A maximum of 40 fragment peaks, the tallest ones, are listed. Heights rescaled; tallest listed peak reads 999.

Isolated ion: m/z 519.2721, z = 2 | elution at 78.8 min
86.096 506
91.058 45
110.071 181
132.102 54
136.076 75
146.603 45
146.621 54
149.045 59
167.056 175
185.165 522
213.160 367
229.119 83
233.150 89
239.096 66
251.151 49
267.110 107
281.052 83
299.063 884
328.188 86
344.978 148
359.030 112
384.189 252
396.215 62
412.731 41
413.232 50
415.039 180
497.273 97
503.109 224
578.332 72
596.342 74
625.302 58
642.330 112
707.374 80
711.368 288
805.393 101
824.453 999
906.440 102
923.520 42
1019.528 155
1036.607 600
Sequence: AM(+15.99)NPVIYTL
Assignment confidence: 75%
Measured neutral mass: 1036.530 Da
Peak identities: 86.096 = imm(L/I) | 132.102 = y1 | 136.076 = imm(Y) | 233.150 = y2 | 396.215 = y3 | 578.332 = b6-64 | 625.302 = b6-17 | 642.330 = b6 | 805.393 = b7 | 906.440 = b8
Apparently also in the isolation window: LVIDVIHEV (2+), giving 213.160 = b2 | 384.189 = y3 | 497.273 = y4 | 596.342 = y5 | 711.368 = y6 | 824.453 = y7 | 923.520 = y8

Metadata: The sample was taken from Homo sapiens. Conditions of this sample: run type: fraction series; strain: SK-N-MC expressing HLA-A*02:01; material: cells; health: Ewing sarcoma; treatment: untreated; extract: HLA class I peptides (bb7.2 immunoprecipitation); fraction: 7. The spectra come from peptides that were not subjected to protease digestion. Acquired on Orbitrap Fusion.